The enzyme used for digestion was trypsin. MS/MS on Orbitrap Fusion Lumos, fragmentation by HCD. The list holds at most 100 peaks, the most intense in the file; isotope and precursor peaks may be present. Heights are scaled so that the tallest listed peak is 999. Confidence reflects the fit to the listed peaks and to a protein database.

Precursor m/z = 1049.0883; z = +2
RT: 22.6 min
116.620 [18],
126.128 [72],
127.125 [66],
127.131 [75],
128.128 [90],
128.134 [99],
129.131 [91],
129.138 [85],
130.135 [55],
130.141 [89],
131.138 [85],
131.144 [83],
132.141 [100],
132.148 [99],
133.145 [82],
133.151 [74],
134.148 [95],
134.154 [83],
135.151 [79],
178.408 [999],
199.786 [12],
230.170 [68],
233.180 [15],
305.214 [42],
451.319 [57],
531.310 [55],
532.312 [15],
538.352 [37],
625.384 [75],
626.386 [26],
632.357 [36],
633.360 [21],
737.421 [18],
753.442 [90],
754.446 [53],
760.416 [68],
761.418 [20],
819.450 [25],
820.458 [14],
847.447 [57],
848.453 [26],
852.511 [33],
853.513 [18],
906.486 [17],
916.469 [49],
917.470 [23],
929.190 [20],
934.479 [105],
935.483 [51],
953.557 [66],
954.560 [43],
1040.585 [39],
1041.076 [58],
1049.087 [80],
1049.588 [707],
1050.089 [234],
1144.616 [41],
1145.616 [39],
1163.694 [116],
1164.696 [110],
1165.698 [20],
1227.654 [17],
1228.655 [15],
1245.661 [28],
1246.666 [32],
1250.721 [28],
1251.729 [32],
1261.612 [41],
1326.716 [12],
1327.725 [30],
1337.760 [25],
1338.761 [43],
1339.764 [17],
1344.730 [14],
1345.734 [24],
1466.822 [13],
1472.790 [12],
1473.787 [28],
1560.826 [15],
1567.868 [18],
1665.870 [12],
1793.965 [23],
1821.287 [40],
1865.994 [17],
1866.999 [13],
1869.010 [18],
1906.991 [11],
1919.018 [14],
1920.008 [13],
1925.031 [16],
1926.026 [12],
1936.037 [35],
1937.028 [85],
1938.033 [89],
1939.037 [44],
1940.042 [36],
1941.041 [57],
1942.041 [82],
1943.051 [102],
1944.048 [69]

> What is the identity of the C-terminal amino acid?
K, that is, lysine.

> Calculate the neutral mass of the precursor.
Result 2096.162 Da; calc: (m/z − 1.00728) × 2.

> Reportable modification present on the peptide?
Yes, it bears a TMTpro tag on the N-terminus and a TMTpro tag on K14.

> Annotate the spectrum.
1163.694: y8; 1164.696: y8 iso1; 934.479: b6; 132.141: reporter; 128.134: reporter; 132.148: reporter; 134.148: reporter; 129.131: reporter; 128.128: reporter; 753.442: y4; 130.141: reporter; 129.138: reporter; 131.138: reporter; 131.144: reporter; 134.154: reporter; 133.145: reporter; 1049.087: precursor^2; 135.151: reporter; 625.384: y3; 127.131: reporter; 133.151: reporter; 126.128: reporter; 760.416: b4; 127.125: reporter; 953.557: y6; 451.319: y1; 847.447: b5; 531.310: b2; 130.135: reporter; 754.446: y4 iso1; 935.483: b6 iso1; 916.469: b6-H2O; 954.560: y6 iso1; 305.214: intact tag; 1144.616: b8; 1145.616: b8 iso1; 538.352: y2; 632.357: b3; 852.511: y5; 1251.729: y9 iso1; 1246.666: b9 iso1; 1245.661: b9; 1250.721: y9; 626.386: y3 iso1; 848.453: b5 iso1; 819.450: a5; 1337.760: y10; 917.470: b6-H2O iso1; 633.360: b3 iso1; 1165.698: y8 iso2; 761.418: b4 iso1; 853.513: y5 iso1; 906.486: a6; 1227.654: b9-H2O; 1228.655: b9-H2O iso1; 532.312: b2 iso1; 820.458: a5 iso1; 1344.730: b10; 1472.790: b11; 1326.716: b10-H2O

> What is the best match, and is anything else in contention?
[+304.2071]-PETQSSPITVQSSK[+304.2071] (0.99)

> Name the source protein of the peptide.
Integrator complex subunit 12 (INTS12, Q96CB8), residues 123 to 136.

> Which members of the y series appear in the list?
y1, y2, y3, y4, y5, y6, y8, y9 and y10.